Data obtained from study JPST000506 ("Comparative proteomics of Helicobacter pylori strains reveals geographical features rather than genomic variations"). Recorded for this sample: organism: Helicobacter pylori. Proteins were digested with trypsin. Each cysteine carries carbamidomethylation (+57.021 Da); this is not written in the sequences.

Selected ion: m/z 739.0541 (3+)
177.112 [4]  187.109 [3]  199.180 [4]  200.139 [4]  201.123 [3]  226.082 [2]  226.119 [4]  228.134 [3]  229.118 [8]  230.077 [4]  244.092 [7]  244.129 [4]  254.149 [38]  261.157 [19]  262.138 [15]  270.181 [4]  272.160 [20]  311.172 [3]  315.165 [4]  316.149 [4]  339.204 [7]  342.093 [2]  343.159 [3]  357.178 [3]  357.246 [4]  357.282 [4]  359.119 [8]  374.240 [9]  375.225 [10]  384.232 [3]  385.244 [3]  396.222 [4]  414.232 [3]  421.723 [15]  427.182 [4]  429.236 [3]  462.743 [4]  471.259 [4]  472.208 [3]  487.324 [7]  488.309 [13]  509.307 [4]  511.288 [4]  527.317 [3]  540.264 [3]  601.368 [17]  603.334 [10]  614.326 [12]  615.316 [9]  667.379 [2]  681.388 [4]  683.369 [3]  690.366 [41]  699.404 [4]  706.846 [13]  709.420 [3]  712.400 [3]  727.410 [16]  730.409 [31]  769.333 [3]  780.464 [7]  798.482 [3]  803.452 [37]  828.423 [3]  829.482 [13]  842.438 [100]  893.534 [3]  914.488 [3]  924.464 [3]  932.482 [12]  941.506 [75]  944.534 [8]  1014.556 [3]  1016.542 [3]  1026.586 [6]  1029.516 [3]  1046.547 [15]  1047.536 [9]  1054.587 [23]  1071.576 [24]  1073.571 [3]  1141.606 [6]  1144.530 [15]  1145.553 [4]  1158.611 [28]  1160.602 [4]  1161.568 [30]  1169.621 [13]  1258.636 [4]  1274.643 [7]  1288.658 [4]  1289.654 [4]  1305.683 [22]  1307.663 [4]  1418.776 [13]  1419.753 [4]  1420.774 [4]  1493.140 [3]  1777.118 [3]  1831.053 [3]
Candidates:
- NLRTEIDVLDNELSDLLDK (99%)
Elemental formula: C94H159N25O36
Monoisotopic mass: 2214.1380 Da
Mass error: +1.1 ppm
Matched intensity: 56%
Cleavages seen: 15 of 18
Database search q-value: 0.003
Protein: chorismate mutase (F7218_00940, A0A086RSR3)
Protein's organism: Helicobacter pylori
Termini: one end was not made by the enzyme
Fragment assignments: 262.138 -> y2, 375.225 -> y3, 488.309 -> y4, 603.334 -> y5, 690.366 -> y6, 803.452 -> y7, 932.482 -> y8, 1046.547 -> y9, 1161.568 -> y10, 1274.643 -> y11, 228.134 -> b2, 384.232 -> b3, 614.326 -> b5, 727.410 -> b6, 842.438 -> b7, 421.723 -> b7^2, 941.506 -> b8, 471.259 -> b8^2, 1054.587 -> b9, 1169.621 -> b10, 706.846 -> b12^2, 244.129 -> y2-H2O, 914.488 -> y8-H2O, 1029.516 -> y9-NH3, 1144.530 -> y10-NH3, 462.743 -> b8-NH3^2, 200.139 -> a2, 201.123 -> int. LS, 226.082 -> int. NE-H2O, 229.118 -> int. ID, 230.077 -> int. DN, 244.092 -> int. NE, 316.149 -> int. LSD, 343.159 -> int. LDN, 357.178 -> int. NEL, 359.119 -> int. DNE, 429.236 -> int. LSDL